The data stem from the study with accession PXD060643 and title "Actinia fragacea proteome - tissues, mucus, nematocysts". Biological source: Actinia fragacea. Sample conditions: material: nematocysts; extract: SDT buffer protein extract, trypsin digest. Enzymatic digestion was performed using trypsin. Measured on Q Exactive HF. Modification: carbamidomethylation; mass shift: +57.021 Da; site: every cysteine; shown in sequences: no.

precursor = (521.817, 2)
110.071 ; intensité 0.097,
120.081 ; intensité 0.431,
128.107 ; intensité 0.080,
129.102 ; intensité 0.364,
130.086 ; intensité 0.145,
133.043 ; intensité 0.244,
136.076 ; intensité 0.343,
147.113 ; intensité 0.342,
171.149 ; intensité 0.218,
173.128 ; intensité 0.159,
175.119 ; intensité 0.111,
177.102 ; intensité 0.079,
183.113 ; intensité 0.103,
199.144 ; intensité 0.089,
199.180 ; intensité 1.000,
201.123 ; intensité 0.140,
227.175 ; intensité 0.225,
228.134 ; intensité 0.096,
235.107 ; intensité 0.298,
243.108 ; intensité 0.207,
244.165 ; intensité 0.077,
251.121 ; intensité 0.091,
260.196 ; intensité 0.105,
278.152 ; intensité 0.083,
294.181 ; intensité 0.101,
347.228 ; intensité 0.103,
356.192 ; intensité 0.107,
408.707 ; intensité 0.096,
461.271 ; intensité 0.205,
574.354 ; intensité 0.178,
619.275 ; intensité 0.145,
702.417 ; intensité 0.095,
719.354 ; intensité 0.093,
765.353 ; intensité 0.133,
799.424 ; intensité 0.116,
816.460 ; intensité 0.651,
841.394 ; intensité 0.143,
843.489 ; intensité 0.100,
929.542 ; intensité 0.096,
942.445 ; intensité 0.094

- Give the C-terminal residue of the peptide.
  That is lysine (K).

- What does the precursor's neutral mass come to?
  1041.619 Da [(m/z − 1.00728) × 2].

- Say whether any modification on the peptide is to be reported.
  No.

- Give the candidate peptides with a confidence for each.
  LINQINSLK, secure, 99%

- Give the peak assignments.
  147.113 [y1] | 260.196 [y2] | 347.228 [y3] | 461.271 [y4] | 574.354 [y5] | 702.417 [y6] | 816.460 [y7] | 929.542 [y8] | 227.175 [b2] | 129.102 [y1-18] | 130.086 [y1-17] | 799.424 [y7-17] | 199.180 [a2] | 173.128 [internal SL-28] | 183.113 [internal SL-18] | 201.123 [internal SL] | 228.134 [internal IN] | 243.108 [internal NQ] | 356.192 [internal INQ]

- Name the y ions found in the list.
  y1, y2, y3, y4, y5, y6, y7 and y8.